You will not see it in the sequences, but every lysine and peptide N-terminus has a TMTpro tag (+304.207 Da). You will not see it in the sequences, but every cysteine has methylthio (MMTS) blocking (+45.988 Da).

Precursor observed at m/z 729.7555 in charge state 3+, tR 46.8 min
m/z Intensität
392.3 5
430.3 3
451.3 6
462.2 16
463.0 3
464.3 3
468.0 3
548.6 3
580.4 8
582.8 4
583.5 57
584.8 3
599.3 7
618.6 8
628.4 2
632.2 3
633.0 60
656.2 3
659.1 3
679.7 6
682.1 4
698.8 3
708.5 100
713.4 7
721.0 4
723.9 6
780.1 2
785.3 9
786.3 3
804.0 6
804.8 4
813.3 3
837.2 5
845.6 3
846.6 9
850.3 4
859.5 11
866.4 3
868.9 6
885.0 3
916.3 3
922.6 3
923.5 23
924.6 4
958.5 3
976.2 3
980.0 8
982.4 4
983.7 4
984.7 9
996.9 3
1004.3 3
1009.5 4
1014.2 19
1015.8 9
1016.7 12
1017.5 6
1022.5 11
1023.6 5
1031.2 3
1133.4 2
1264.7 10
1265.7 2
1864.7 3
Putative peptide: SPEKDVPM[+15.9949]VEK
P(correct): 0.99
Formula: C78[13C]21H166N16[15N]6O29S
Monoisotopic mass: 2186.2438 Da
Precursor mass error: +0.4 ppm
Bond coverage: 7 of 10
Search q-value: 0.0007
Neutral mass: 2186.245 Da
Annotation: {"b(1)": 392.3, "y(1)": 451.3, "y(5)++": 462.2, "y(2)": 580.4, "b(5)++": 583.5, "b(6)++": 633.0, "parent-H2O+++": 723.9, "y(8)++": 785.3, "y(9)++": 850.3, "b(10)++": 868.9, "y(5)": 923.5, "y(5) 13C": 924.6, "y(6)": 1022.5, "y(6) 13C": 1023.6, "b(6)": 1264.7, "b(6) 13C": 1265.7}

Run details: Organism of origin: Homo sapiens. Recorded for this sample: strain: neuroblastoma cell line expressing inducible ALK-BirA*; material: cells; extract: streptavidin pull-down of biotinylated proteins. enzyme=trypsin. MS instrument: Orbitrap Fusion Lumos | fragmentation: CID. Fragment m/z values are accurate only to about 0.5.